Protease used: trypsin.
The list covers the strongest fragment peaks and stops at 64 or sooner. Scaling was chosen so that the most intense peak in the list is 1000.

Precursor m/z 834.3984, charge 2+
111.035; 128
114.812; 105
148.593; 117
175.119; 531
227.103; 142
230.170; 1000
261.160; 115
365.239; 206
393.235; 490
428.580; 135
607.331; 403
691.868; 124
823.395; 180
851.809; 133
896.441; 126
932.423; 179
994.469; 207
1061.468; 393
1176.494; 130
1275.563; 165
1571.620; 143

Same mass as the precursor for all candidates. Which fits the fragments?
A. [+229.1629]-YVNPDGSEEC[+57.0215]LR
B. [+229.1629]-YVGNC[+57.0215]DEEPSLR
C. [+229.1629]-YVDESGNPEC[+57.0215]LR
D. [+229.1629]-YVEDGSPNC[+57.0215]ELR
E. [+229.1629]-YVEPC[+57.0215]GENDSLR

C, that is, [+229.1629]-YVDESGNPEC[+57.0215]LR. How many b and y ions match? 4 for A, 5 for B, 9 for C, 5 for D and 4 for E.

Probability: 99%
Interpreted peaks:
175.12 y1
932.42 y8
1061.47 y9
1176.49 y10
1275.56 y11
393.24 b1
607.33 b3
823.40 b5
994.47 b7
365.24 a1
227.10 int(PE)
230.17 tag ion